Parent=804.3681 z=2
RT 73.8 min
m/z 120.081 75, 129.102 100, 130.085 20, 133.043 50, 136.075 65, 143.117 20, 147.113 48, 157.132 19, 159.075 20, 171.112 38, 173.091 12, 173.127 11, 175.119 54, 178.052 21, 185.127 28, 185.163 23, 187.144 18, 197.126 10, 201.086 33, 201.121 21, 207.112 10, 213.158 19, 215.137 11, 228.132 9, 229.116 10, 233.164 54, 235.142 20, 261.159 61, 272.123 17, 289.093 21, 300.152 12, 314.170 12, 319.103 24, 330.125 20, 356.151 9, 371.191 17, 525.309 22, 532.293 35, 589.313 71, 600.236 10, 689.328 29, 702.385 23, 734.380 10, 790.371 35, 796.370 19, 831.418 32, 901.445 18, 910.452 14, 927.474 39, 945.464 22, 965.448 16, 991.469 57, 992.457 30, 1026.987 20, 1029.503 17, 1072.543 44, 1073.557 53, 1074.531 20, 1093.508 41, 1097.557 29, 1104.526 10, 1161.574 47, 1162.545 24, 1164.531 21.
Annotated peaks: {"Imm-C(cam)": 133.04, "b2": 159.08, "y1": 175.12, "b3": 319.10, "y4": 532.29, "y5": 589.31, "b6-17": 600.24, "y6": 702.39, "y8-64": 927.47, "y8": 991.47, "y10": 1161.57}
First choice: TGC(+57.02)QGLC(+57.02)ELGPLM(+15.99)R, 99%
Modified residues: carbamidomethylation on C3, carbamidomethylation on C7 and oxidation on M13
Molecular formula: C64H110N20O22S3
Precursor mass error: -3.1 ppm
Observed mass: 1606.722 Da

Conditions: Proteins were proteolysed with trypsin.